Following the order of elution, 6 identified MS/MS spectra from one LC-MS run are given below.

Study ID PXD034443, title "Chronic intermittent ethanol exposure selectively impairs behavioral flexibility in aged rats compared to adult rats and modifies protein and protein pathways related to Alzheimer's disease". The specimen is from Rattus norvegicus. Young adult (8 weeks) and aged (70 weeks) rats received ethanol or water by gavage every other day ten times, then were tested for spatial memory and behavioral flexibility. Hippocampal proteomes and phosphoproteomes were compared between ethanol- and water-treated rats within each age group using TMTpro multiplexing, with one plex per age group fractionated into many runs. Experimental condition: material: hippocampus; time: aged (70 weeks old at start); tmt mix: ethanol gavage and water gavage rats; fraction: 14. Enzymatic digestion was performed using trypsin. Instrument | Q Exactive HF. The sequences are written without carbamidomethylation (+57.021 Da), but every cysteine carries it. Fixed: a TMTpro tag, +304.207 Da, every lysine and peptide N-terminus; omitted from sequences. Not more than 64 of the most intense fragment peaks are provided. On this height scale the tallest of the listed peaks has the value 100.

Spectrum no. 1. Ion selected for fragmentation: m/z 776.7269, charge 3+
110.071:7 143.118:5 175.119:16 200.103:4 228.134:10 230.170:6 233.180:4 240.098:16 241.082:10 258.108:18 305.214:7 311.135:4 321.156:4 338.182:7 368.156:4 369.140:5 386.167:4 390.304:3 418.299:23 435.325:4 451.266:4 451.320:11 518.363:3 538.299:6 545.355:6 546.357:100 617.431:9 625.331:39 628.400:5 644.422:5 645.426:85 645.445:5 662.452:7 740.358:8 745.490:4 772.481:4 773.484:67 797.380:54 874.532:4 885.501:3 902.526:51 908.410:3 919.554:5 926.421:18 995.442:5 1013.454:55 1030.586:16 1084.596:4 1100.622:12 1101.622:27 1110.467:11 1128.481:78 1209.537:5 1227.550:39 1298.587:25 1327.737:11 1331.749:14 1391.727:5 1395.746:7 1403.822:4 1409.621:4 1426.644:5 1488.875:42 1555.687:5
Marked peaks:
y1 175.119
y2 338.182
y3 451.266
y4 538.299
y5 625.331
y6 740.358
y7 797.380
y8 926.421
y9 1013.454
y10 1128.481
y11 1227.550
y12 1298.587
y13 1426.644
y14 1555.687
b1 418.299
b2 546.357
b3 645.426
b4 773.484
b5 902.526
b6 1030.586
b7 1101.622
y2-NH3 321.156
y8-H2O 908.410
y9-H2O 995.442
y10-H2O 1110.467
y11-H2O 1209.537
y13-NH3 1409.621
b3-NH3 628.400
b5-NH3 885.501
b7-NH3 1084.596
a1 390.304
a2 518.363
a3 617.431
a4 745.490
a5 874.532
internal-QA 200.103
internal-QV 228.134
internal-QE-H2O 240.098
internal-QE 258.108
internal-QEQ-H2O 368.156
internal-QEQ 386.167
cleaved tag 305.214
Hits:
- LQVQEQAVDSEGDSSLYR, 99%
Share of listed intensity explained: 82% | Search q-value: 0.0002

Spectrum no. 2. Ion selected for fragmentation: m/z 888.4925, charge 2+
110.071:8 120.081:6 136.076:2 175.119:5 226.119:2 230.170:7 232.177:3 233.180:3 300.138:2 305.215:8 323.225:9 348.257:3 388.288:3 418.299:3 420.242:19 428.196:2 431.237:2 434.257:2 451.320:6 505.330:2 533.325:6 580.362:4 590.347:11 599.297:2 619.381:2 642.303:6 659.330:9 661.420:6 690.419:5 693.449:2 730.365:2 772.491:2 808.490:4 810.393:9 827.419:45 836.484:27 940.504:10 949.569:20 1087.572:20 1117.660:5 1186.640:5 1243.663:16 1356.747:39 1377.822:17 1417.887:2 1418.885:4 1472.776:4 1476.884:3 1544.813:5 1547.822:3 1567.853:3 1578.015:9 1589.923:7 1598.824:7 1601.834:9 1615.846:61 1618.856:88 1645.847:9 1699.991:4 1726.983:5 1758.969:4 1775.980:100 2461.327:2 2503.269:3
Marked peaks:
y1 175.119
y4 431.237
y6 659.330
y7 730.365
y8 827.419
y9 940.504
y10 1087.572
y11 1186.640
y12 1243.663
y13 1356.747
b1 420.242
b2 533.325
b3 590.347
b5 836.484
b6 949.569
b8 1117.660
y6-NH3 642.303
y8-NH3 810.393
a2 505.330
a5 808.490
precursor 1775.980
internal-APM 300.138
internal-PMAQ 428.196
immonium F 120.081
cleaved tag 305.215
Hits:
- DLGVFIPAPMAQGR, 99%
Share of listed intensity explained: 54% | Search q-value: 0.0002

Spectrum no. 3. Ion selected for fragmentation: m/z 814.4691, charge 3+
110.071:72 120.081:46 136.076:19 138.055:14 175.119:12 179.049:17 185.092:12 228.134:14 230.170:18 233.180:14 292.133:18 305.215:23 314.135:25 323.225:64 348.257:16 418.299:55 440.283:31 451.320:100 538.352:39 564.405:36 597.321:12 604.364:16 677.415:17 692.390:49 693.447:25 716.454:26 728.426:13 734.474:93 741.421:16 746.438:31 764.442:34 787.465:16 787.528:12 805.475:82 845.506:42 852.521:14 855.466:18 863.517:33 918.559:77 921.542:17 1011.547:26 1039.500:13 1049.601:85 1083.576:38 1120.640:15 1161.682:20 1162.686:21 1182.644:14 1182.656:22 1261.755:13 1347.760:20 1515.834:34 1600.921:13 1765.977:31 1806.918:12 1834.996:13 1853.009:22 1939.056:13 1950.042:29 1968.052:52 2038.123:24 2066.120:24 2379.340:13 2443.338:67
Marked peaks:
y1 451.320
y2 564.405
y3 693.447
y6 1011.547
b1 418.299
b4 677.415
b5 764.442
b6 863.517
b9 1161.682
y15-NH3 1834.996
b5-H2O 746.438
b6-H2O 845.506
cleaved tag 305.215
b9 M+1 1162.686
Hits:
- LTASSVGQIVGLCSAEIK, 99%
Share of listed intensity explained: 25% | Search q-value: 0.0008

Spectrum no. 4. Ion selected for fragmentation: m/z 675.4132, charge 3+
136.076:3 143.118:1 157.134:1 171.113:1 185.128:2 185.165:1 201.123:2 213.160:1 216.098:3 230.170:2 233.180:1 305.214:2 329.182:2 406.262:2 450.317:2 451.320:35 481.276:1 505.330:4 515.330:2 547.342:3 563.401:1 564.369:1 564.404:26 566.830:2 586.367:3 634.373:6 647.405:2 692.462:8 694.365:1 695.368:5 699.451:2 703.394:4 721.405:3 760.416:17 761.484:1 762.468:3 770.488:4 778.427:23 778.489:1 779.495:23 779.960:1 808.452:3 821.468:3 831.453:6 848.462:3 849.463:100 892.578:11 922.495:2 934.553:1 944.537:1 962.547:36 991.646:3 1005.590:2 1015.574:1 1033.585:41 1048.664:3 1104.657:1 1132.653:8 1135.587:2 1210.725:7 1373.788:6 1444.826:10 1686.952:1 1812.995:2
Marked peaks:
y1 451.320
y2 564.404
y3 692.462
y4 779.495
y5 892.578
y6 991.646
b1 406.262
b2 505.330
b3 634.373
b4 721.405
b5 778.427
b6 849.463
b7 962.547
b8 1033.585
b9 1132.653
y4-H2O 761.484
y4-NH3 762.468
b4-H2O 703.394
b5-H2O 760.416
b6-H2O 831.453
b7-H2O 944.537
b8-H2O 1015.574
a6 821.468
a7 934.553
a8 1005.590
a9 1104.657
internal-AV-CO 143.118
internal-AL-CO 157.134
internal-AV 171.113
internal-AL 185.128
internal-VL-CO 185.165
internal-LS 201.123
internal-VL 213.160
internal-SQ 216.098
internal-LSQ 329.182
cleaved tag 305.214
Hits:
- TVESGALAVLSQLK, 99%
Share of listed intensity explained: 83% | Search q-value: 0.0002

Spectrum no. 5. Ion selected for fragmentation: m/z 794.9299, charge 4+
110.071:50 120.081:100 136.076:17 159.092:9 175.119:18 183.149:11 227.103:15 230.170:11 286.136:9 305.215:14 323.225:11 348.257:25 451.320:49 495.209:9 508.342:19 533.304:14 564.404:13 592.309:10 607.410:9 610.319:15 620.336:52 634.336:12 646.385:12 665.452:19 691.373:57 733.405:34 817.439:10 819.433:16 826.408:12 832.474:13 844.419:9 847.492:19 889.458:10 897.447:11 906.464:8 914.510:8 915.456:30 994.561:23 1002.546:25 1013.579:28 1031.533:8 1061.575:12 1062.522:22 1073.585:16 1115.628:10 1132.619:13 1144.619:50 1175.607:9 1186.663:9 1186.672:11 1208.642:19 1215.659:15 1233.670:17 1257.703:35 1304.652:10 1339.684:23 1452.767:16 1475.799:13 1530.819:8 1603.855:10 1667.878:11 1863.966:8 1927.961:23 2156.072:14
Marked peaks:
y1 451.320
y2 508.342
y3 607.410
b6 1061.575
b7 1208.642
b8 1339.684
b9 1452.767
immonium H 110.071
immonium F 120.081
cleaved tag 305.215
Hits:
- FDHPFIFMIVESETQSPLFVGK, 90%
Share of listed intensity explained: 26% | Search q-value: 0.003

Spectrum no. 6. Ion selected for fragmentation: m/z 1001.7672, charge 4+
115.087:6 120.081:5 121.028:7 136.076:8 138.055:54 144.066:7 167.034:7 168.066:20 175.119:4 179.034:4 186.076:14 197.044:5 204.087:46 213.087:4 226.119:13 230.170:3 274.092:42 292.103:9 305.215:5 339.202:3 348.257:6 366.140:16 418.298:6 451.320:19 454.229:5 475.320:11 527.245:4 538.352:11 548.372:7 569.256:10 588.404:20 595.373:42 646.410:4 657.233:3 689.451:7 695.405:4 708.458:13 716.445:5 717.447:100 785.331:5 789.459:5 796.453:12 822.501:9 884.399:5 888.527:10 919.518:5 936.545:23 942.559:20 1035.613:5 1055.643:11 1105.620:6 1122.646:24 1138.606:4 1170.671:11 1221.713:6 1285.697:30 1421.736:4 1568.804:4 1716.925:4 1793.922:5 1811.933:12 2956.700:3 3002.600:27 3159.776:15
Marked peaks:
y1 451.320
y2 538.352
y3 595.373
y4 708.458
y5 822.501
y6 936.545
y7 1035.613
y8 1122.646
y9 1221.713
b2 475.320
b3 588.404
b4 717.447
b6 942.559
b7 1055.643
b8 1170.671
b9 1285.697
b14 1811.933
y6-NH3 919.518
y8-NH3 1105.620
b14-H2O 1793.922
a4 689.451
internal-DP 213.087
internal-PQ 226.119
internal-PQI 339.202
internal-PQID 454.229
internal-PDSNL 527.245
internal-PQIDD 569.256
cleaved tag 305.215
Hits:
- GLLEPQIDDPDSNLEEVIDEADAVSVNNLGSK, 98%
Share of listed intensity explained: 53% | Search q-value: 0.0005